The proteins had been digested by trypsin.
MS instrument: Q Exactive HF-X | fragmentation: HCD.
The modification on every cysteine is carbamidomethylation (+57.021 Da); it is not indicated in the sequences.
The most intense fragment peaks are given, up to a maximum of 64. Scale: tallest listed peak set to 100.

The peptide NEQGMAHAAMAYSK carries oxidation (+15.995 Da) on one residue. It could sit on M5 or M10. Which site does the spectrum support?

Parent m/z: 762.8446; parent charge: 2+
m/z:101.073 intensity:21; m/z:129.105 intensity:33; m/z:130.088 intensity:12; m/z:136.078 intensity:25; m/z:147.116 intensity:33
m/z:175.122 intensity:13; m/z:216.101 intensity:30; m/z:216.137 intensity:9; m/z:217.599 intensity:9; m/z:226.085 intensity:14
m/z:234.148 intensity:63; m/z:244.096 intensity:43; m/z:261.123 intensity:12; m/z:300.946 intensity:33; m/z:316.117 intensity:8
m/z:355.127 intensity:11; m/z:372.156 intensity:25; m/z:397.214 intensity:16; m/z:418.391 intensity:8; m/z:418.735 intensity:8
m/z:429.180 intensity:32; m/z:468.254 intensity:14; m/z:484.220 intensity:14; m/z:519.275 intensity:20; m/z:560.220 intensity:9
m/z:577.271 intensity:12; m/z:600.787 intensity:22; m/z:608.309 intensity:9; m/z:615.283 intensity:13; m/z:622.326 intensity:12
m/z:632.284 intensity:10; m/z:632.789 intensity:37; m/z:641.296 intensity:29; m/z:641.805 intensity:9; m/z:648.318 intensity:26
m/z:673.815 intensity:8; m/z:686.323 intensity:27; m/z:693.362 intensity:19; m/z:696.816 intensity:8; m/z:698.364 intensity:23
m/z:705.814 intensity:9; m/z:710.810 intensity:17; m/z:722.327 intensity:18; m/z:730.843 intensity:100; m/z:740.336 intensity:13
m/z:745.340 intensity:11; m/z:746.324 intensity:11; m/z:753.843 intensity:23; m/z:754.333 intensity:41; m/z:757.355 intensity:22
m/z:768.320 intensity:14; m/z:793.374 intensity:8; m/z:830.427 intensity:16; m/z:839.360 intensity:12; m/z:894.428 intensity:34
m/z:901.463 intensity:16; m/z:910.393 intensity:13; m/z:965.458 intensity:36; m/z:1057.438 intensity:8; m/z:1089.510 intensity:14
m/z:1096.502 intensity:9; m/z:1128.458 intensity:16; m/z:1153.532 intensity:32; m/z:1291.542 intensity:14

Localization to M10 is in line with y(6) at 686.323, y(8) at 894.428 and y(9) at 965.458; localization to M5 is not. The residue carrying it is M10: NEQGMAHAAM[+15.9949]AYSK.

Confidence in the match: 99%
Annotation: 101.073 Q immonium | 129.105 y(1)-H2O | 130.088 y(1)-NH3 | 136.078 Y immonium | 147.116 y(1) | 216.101 a(2) | 216.137 y(2)-H2O | 226.085 b(2)-H2O | 234.148 y(2) | 244.096 b(2) | 355.127 b(3)-NH3 | 372.156 b(3) | 397.214 y(3) | 429.180 b(4) | 468.254 y(4) | 560.220 b(5) | 577.271 y(11)(2+) | 615.283 y(5) | 622.326 y(6)-CH4SO | 632.284 y(12)-H2O(2+) | 632.789 y(12)-NH3(2+) | 641.296 y(12)(2+) | 673.815 y(13)-CH4SO(2+) | 686.323 y(6) | 693.362 y(7)-CH4SO | 696.816 y(13)-H2O(2+) | 705.814 y(13)(2+) | 730.843 prec-CH4SO(2+) | 740.336 y(7)-NH3 | 753.843 prec-H2O(2+) | 754.333 prec-NH3(2+) | 757.355 y(7) | 768.320 b(7) | 830.427 y(8)-CH4SO | 839.360 b(8) | 894.428 y(8) | 901.463 y(9)-CH4SO | 910.393 b(9) | 965.458 y(9) | 1057.438 b(10) | 1096.502 y(10) | 1128.458 b(11) | 1153.532 y(11) | 1291.542 b(12)